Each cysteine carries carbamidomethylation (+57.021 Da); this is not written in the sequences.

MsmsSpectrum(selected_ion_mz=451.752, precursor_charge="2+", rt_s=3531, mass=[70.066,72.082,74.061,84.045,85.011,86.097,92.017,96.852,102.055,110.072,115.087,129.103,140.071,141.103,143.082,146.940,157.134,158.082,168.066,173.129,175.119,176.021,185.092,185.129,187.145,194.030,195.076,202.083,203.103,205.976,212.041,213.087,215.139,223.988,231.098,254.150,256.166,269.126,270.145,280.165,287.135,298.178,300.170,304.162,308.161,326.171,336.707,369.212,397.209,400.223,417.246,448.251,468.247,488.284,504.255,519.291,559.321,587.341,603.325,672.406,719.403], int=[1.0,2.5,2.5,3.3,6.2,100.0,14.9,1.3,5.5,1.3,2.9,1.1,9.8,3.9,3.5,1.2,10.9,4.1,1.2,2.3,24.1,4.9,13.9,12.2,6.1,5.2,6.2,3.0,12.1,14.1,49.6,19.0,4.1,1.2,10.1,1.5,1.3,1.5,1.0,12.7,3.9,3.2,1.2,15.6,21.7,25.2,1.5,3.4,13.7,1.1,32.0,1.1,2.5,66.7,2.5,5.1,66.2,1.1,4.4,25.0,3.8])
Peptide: ETLAAIER [0.95]
Modifications: none
Calculated mass: 901.4869 Da
Intensity explained: 71%
Cleavages seen: 6 of 7
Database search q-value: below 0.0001
Observed mass: 901.489 Da
Interpreted peaks:
| m/z | ion |
|---|---|
| 74.061 | immonium T |
| 84.045 | immonium E-H2O |
| 86.097 | immonium L/I |
| 102.055 | a1 |
| 115.087 | AA-CO internal |
| 143.082 | AA internal |
| 157.134 | LA-CO internal |
| 175.119 | y1 |
| 185.129 | LA internal |
| 187.145 | TL-CO internal |
| 203.103 | a2 |
| 213.087 | b2-H2O |
| 215.139 | TL internal |
| 231.098 | b2 |
| 256.166 | LAA internal |
| 280.165 | y5^2 |
| 287.135 | y2-NH3 |
| 304.162 | y2 |
| 326.171 | b3-H2O |
| 336.707 | y6^2 |
| 397.209 | b4-H2O |
| 400.223 | y3-NH3 |
| 417.246 | y3 |
| 468.247 | b5-H2O |
| 488.284 | y4 |
| 559.321 | y5 |
| 672.406 | y6 |

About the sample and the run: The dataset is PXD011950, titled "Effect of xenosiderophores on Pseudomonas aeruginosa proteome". Species of origin: Pseudomonas aeruginosa PAO1. Experimental condition: strain: PAO1; material: cell lysate; medium: iron-starvation medium. Enzymatic digestion was performed using trypsin. Spectra from Q Exactive.